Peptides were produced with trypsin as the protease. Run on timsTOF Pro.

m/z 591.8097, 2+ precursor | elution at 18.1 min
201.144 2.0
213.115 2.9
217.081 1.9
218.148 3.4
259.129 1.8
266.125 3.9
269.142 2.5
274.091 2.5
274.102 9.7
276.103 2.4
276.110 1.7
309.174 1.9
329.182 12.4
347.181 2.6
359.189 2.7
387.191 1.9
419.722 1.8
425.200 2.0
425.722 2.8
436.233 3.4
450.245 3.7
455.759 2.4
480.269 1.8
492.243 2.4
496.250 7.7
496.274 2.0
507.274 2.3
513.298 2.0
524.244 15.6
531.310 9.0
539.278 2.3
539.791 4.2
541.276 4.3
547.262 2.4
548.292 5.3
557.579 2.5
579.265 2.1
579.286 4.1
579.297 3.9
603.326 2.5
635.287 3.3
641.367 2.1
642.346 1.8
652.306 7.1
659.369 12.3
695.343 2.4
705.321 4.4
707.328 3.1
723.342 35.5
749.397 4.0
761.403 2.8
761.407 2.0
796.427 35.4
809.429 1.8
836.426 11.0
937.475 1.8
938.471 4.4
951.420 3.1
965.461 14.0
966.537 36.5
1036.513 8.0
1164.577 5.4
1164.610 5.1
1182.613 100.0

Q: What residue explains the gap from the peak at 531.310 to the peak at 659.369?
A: With a residue mass of 128.059, glutamine (Q) matches the gap of 128.059.

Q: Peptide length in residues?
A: A total of 11 residues.

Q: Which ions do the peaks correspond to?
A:
218.148  y2
531.310  y5
659.369  y6
796.427  y7
966.537  y9
548.292  y10^2
217.081  b2
274.102  b3
387.191  b4
524.244  b5
652.306  b6
723.342  b7
836.426  b8
965.461  b9
1036.513  b10
329.182  y3-18
513.298  y5-18
641.367  y6-18
642.346  y6-17
539.278  y10-18^2
635.287  b6-17
705.321  b7-18
359.189  a4
496.250  a5
695.343  a7
937.475  a9
1182.613  parent
266.125  int HQ
450.245  int LHQA

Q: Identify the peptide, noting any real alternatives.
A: SEGLHQAIEAK (confidence 99%)

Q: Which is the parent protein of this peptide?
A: Protein translocase subunit SecA (secA, B8H392), residues 340 to 350.

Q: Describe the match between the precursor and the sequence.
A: Since the calculated m/z is 591.8093, the error works out to +0.7 ppm.

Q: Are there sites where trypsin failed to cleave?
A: Zero.